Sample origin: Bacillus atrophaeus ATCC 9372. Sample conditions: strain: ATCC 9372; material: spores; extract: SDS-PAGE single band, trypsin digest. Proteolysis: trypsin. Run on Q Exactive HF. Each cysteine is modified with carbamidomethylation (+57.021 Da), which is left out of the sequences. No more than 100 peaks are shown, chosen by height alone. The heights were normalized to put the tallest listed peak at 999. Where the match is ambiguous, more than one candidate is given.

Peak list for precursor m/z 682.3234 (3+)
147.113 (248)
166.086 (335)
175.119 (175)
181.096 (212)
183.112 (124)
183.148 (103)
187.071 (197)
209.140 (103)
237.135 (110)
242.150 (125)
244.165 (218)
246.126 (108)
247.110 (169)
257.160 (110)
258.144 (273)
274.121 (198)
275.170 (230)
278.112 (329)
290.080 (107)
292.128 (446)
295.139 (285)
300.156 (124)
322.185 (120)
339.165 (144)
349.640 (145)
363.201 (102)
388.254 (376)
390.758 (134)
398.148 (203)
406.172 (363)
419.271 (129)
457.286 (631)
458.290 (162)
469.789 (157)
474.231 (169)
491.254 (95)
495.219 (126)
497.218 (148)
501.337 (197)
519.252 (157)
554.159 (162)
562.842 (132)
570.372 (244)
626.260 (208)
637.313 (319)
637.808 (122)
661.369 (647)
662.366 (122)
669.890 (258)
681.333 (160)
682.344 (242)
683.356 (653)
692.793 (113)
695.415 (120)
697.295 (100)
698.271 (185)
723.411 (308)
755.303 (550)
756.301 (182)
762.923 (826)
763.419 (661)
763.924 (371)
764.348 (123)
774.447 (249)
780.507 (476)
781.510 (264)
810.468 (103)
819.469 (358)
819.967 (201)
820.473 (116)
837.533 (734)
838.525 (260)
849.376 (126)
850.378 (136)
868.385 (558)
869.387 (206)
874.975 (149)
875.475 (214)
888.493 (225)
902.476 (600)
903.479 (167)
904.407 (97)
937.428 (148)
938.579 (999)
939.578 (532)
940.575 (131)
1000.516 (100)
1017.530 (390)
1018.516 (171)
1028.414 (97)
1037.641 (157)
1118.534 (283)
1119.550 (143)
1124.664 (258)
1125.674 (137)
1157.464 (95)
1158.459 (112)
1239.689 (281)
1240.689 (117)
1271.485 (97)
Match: MEHVEELCENLCILQK (0.99)
Mods: only the fixed ones; Elemental formula: C85H141N23O29S3; Precursor error: +2.7 ppm; Share of listed intensity explained: 26%; Bond coverage: 13 of 15; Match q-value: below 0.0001; Protein match: Na+-efflux ABC transporter (ATP-binding protein) (BATR1942_02570, A0ABM5LU78); Neutral mass: 2043.948 Da; Residues whose order the peaks leave open: M1-H3
Interpreted peaks: 147.113 [y1]; 257.160 [y2-H2O]; 258.144 [y2-NH3]; 275.170 [y2]; 388.254 [y3]; 398.148 [b3]; 495.219 [int(EHVE)]; 497.218 [b4]; 501.337 [y4]; 626.260 [b5]; 637.313 [y10-NH3(2+)]; 661.369 [y5]; 692.793 [b11(2+)]; 755.303 [b6]; 756.301 [b6 iso1]; 774.447 [y6]; 850.378 [b7-H2O]; 868.385 [b7]; 869.387 [b7 iso1]; 888.493 [y7]; 1000.516 [y8-NH3]; 1017.530 [y8]; 1028.414 [b8]; 1157.464 [b9]; 1158.459 [b9 iso1]; 1271.485 [b10]
Probable second peptide in the scan: GGYQIGEVDSVTGPLIGRPK (3+), giving 244.165 [y2]; 278.112 [b3]; 406.172 [b4]; 457.286 [y4]; 519.252 [b5]; 570.372 [y5]; 780.507 [y7]; 837.533 [y8]; 938.579 [y9]; 1037.641 [y10]